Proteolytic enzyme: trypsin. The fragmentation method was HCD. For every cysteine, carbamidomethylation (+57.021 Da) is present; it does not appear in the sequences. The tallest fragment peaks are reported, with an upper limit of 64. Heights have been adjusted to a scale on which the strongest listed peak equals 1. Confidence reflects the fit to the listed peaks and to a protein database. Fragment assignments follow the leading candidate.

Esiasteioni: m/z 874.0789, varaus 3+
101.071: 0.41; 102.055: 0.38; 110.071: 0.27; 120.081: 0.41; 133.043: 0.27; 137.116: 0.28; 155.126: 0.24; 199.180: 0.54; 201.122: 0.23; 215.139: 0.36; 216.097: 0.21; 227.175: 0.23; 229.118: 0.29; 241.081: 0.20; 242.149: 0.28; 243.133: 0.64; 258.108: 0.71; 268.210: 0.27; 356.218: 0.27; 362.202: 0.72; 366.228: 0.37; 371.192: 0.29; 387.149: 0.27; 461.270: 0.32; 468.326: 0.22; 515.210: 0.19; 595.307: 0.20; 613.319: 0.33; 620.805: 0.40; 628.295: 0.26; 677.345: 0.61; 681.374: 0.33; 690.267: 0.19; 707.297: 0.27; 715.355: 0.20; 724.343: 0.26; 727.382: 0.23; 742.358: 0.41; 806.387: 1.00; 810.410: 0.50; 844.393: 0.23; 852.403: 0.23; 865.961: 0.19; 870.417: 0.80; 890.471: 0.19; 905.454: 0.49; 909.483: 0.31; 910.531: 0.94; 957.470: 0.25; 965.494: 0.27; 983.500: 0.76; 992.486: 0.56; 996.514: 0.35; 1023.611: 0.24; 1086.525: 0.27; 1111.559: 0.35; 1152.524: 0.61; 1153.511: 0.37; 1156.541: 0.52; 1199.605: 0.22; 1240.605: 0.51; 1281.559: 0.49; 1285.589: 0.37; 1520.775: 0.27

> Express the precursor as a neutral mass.
First m/z − 1.00728, then × 3: 2619.215 Da.

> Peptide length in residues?
Peptide length = 22 residues.

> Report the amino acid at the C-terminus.
Residue: lysine (K).

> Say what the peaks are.
y3 362.202; y4 461.270; y6 677.345; y7 806.387; y8 905.454; y9 992.486; y10 1152.524; y11 1281.559; b2 243.133; b3 356.218; b5 613.319; b6 742.358; b7 870.417; b8 983.500; b9 1111.559; b10 1240.605; b5-H2O 595.307; b6-H2O 724.343; b7-H2O 852.403; b8-H2O 965.494; a1 102.055; a2 215.139; LI-CO internal 199.180; EV-CO internal 201.122; SQ internal 216.097; LI internal 227.175; EV internal 229.118; IQ internal 242.149; QE internal 258.108; IQE internal 371.192; QEE internal 387.149; QEEQ internal 515.210; Imm-Q 101.071; Imm-C(cam) 133.043

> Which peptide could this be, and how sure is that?
ELIQEEQIQEVECSVESEVSQK (0.99)

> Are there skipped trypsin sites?
Zero.

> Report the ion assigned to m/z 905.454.
Ion: y8. m/z: 905.454. Corresponds to the last 8 residues (VESEVSQK), charge 1+.

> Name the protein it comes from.
Transcription initiation factor TFIID subunit 1-like (TAF1L, Q8IZX4), residues 287 to 308 (other genes whose proteins hold it: 1).